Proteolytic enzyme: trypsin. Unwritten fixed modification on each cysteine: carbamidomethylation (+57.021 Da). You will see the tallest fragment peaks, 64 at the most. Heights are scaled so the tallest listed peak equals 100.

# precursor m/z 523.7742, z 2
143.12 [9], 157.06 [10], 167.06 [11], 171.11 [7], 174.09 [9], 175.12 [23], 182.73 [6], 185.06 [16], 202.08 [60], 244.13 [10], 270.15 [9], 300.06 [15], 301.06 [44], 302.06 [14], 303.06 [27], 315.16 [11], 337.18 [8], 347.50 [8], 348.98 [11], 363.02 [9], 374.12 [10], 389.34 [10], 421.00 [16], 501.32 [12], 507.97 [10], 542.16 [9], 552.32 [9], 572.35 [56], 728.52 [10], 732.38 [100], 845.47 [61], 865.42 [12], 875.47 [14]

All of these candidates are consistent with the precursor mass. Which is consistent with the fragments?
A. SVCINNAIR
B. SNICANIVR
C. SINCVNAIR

SNICANIVR (B). Matched ions (b and y): 1 for A, 7 for B and 4 for C.

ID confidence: 99%
Matched peaks: a2 at 174.09 | y1 at 175.12 | b2-NH3 at 185.06 | b2 at 202.08 | b3 at 315.16 | y4 at 501.32 | y5 at 572.35 | y6 at 732.38 | y7 at 845.47